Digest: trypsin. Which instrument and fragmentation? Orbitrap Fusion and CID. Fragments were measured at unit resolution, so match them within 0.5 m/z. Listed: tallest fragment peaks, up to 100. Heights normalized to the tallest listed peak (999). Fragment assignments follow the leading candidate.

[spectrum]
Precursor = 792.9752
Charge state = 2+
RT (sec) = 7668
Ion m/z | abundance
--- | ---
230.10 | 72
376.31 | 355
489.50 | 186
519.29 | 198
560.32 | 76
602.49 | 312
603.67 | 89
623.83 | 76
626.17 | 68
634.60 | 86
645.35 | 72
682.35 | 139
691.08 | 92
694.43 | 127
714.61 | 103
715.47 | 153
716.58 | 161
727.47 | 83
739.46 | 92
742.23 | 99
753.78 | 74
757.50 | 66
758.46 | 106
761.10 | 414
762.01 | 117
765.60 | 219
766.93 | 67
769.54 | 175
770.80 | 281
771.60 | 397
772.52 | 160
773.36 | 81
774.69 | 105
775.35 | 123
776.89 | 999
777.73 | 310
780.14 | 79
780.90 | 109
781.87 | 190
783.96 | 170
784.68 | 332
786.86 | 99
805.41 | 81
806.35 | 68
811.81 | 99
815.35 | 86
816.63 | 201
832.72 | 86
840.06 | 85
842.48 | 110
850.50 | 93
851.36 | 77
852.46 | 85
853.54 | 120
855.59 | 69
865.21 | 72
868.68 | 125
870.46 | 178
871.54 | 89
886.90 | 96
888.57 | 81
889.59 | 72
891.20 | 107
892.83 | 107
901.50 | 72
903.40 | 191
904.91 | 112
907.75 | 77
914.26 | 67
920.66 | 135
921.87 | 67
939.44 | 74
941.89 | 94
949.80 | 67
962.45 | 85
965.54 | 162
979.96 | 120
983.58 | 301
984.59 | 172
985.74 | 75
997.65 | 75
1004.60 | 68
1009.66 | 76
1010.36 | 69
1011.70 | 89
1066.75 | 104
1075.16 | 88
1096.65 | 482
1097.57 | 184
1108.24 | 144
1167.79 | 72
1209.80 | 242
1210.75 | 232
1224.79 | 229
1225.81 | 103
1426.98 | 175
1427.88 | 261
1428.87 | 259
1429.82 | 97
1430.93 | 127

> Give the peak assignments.
m/z 376.31: y1+
m/z 489.50: y2+
m/z 602.49: y3+
m/z 715.47: y4+
m/z 816.63: y5+
m/z 1066.75: y7+
m/z 1167.79: y8+
m/z 1224.79: y9+
m/z 519.29: b3+
m/z 682.35: b4+
m/z 769.54: b5+
m/z 870.46: b6+
m/z 983.58: b7+
m/z 1096.65: b8+
m/z 1209.80: b9+
m/z 852.46: b6-H2O+
m/z 965.54: b7-H2O+
m/z 842.48: a6+
m/z 783.96: prec-H2O++
m/z 603.67: y3+ 13C
m/z 871.54: b6+ 13C
m/z 984.59: b7+ 13C
m/z 1097.57: b8+ 13C
m/z 1210.75: b9+ 13C
m/z 1225.81: y9+ 13C

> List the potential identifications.
[+229.1629]-MGTYSTILIK[+229.1629] (good, 95%); [+229.1629]-MGTYSTLLIK[+229.1629] (speculative, 5%)
The I/L forms fit the peaks equally well.

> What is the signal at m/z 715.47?
At m/z 715.47 the ion is y4+, which denotes the last 4 residues (ILIK), charge 1+.